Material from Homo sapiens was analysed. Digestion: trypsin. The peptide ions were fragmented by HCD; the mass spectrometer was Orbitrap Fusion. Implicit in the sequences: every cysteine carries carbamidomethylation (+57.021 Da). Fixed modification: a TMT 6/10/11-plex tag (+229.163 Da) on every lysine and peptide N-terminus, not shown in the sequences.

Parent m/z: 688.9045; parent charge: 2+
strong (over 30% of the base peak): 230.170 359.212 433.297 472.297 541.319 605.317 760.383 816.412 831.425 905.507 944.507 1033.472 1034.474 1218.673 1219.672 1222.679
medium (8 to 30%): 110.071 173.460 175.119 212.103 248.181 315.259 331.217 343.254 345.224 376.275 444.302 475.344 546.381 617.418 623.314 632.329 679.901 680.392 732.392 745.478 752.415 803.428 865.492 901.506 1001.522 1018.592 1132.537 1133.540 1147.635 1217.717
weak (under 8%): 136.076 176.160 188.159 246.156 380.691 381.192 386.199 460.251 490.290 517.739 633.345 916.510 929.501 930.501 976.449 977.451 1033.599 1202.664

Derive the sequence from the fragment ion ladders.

The neutral mass of the precursor (m/z 688.9045, 2+) is 1375.794 Da.

y ions read from the C-terminal end; the starting point is water plus a proton (19.018):
y1 376.275: +357.257 = K(+229.16)
y2 433.297: +57.022 = G
y3 546.381: +113.084 = L/I
y4 617.418: +71.037 = A
y5 745.478: +128.060 = Q
y6 905.507: +160.029 = C(+57.02)
y7 1018.592: +113.085 = L/I
Interval from the last y ion to the full peptide (MH+): 358.21 = E with the terminal +229.16

b series read N-terminus first; origin at a proton (1.007):
b1 359.212: +358.205 = E with the terminal +229.16
b2 472.297: +113.085 = L/I
b3 632.329: +160.032 = C(+57.02)
b4 760.383: +128.054 = Q
b5 831.425: +71.042 = A
b6 944.507: +113.082 = L/I
b7 1001.522: +57.015 = G
End of the b ladder to MH+ - H2O: 357.27 = K(+229.16)

matched_peptide = EICQAIGK; calculated_mass = 1375.790 Da. These steps cannot tell L from I.

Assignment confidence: 99%
Identified fragments: 230.170 = tag ion; 331.217 = a1; 359.212 = b1; 376.275 = y1; 433.297 = y2; 444.302 = a2; 472.297 = b2; 546.381 = y3; 617.418 = y4; 632.329 = b3; 679.901 = parent-18^2+; 680.392 = parent-17^2+; 732.392 = a4; 745.478 = y5; 760.383 = b4; 803.428 = a5; 831.425 = b5; 905.507 = y6; 916.510 = a6; 944.507 = b6; 1001.522 = b7; 1018.592 = y7